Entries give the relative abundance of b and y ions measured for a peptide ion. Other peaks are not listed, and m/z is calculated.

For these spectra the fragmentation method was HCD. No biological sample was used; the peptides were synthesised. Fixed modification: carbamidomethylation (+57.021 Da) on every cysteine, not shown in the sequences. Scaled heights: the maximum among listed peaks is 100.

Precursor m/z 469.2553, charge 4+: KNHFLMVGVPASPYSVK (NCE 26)
147.1128	7	y1
246.1812	3	y2
297.1683	40	y5++
320.6819	5	b5++
333.2133	10	y3
340.6843	11	y6++
380.2041	3	b3
386.2021	8	b6++
398.8866	2	b11+++
424.7292	59	y8++
435.7364	8	b7++
464.2471	59	b8++
496.2766	17	y4
513.7813	100	b9++
527.2725	4	b4
562.3077	7	b10++
593.3293	67	y5
597.8262	14	b11++
640.3566	4	b5
641.3423	3	b12++
680.3614	39	y6
751.3985	21	y7
771.3970	5	b6
848.4512	18	y8
870.4655	4	b7
927.4869	23	b8
1026.5553	12	b9

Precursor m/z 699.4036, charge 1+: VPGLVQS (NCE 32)
197.1284	11	b2
234.1084	9	y2
254.1499	22	b3
333.1768	8	y3
367.2340	100	b4
466.3024	35	b5
594.3610	19	b6
600.3351	55	y6

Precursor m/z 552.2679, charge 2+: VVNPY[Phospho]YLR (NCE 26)
175.1190	4	y1
199.1441	39	b2
288.2030	3	y2
313.1870	23	b3
396.1780	55	y5++
451.2664	2	y3
453.1995	65	y6++
502.7337	4	y7++
694.2960	5	y4
791.3488	100	y5
905.3917	72	y6
1004.4601	3	y7

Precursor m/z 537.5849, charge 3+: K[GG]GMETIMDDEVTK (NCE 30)
147.1128	7	y1
248.1605	14	y2
300.1666	3	b2
331.1523	3	b5++
347.2289	5	y3
419.1866	12	y7++
431.2071	6	b3
475.7286	1	y8++
476.2715	7	y4
560.2497	12	b4
591.2985	17	y5
661.2974	66	b5
706.3254	73	y6
774.3815	37	b6
837.3658	100	y7
950.4500	6	y8

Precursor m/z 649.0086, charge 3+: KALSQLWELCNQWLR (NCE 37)
175.1190	43	y1
200.1394	2	b2
288.2030	29	y2
313.2234	13	b3
400.2554	5	b4
414.2423	2	b7++
438.7109	2	y6++
474.2823	34	y3
478.7636	2	b8++
528.3140	23	b5
602.3409	29	y4
641.3981	61	b6
716.3839	65	y5
827.4774	23	b7
876.4145	100	y6
956.5200	36	b8
989.4985	68	y7
1069.6040	8	b9
1118.5411	43	y8
1304.6205	9	y9

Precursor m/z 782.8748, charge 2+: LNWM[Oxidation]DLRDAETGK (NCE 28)
147.1128	25	y1
204.1343	61	y2
228.1343	42	b2
305.1819	100	y3
414.2136	19	b3
434.2245	8	y4
505.2617	31	y5
620.2886	8	y6
669.3113	84	y11++
676.2759	7	b5
726.3328	71	y12++
776.3897	8	y7
889.4738	49	y8
1004.5007	27	y9
1060.4880	25	b8
1131.5251	8	b9
1151.5361	19	y10
1260.5677	65	b10
1337.6155	10	y11
1361.6155	28	b11
1418.6368	22	b12

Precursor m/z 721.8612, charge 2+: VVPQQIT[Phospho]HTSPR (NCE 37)
175.1190	19	y1
199.1441	20	b2
272.1717	55	y2
359.2037	45	y3
460.2514	57	y4
597.3104	100	y5
622.7928	54	y10++
778.3243	6	y6
891.4084	8	y7
1244.5784	14	y10

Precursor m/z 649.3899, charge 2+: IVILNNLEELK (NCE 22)
147.1128	9	y1
213.1598	100	b2
260.1969	8	y2
326.2438	43	b3
389.2395	6	y3
439.3279	12	b4
486.7717	3	y8++
518.2820	9	y4
543.3137	71	y9++
553.3708	3	b5
592.8479	9	y10++
631.3661	5	y5
667.4138	2	b6
745.4091	12	y6
780.4978	2	b7
859.4520	56	y7
909.5404	2	b8
972.5360	58	y8
1038.5830	3	b9
1085.6201	97	y9
1151.6670	3	b10
1184.6885	5	y10

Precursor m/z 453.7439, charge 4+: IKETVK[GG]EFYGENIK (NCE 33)
147.1128	16	y1
242.1863	11	b2
260.1969	10	y2
280.6556	2	y5++
362.1872	4	y6++
371.2289	8	b3
374.2398	16	y3
418.2239	2	b9+++
471.7664	3	b7++
472.2766	9	b4
503.2824	13	y4
560.3038	100	y5
571.3450	9	b5
621.3117	6	y9++
723.3672	25	y6
813.4828	3	b6
870.4356	8	y7
942.5255	5	b7
999.4782	3	y8